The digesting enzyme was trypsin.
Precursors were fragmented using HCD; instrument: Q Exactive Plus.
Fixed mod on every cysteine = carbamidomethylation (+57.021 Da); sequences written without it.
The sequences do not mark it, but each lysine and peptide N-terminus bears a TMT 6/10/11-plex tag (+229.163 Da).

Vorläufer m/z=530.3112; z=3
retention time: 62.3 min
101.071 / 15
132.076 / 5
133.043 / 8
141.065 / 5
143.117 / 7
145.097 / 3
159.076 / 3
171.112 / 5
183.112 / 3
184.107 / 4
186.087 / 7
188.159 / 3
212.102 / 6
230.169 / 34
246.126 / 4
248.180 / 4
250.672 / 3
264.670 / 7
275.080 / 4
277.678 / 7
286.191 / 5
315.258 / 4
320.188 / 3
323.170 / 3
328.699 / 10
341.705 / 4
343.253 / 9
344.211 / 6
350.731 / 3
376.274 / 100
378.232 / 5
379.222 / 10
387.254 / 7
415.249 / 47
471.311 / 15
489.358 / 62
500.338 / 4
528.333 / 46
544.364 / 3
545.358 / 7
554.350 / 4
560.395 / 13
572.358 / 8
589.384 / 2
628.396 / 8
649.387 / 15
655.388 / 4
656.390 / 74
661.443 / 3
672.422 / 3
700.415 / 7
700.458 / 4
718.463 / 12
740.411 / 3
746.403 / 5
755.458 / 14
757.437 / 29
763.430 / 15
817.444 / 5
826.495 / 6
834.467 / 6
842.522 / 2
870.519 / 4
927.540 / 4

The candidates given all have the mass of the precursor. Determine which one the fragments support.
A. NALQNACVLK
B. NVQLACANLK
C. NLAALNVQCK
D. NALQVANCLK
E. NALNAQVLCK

Option: D; peptide: NALQVANCLK.

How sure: 99%
Annotated peaks:
101.07  immonium Q
133.04  immonium C(cam)
143.12  int(VA-CO)
171.11  int(VA)
186.09  int(AN)
230.17  tag ion
275.08  int(NC)
344.21  b1
376.27  y1
387.25  a2
415.25  b2
489.36  y2
500.34  a3
528.33  b3
628.40  a4
649.39  y3
656.39  b4
746.40  y4-NH3
755.46  b5
763.43  y4
817.44  y5-NH3
826.50  b6
834.47  y5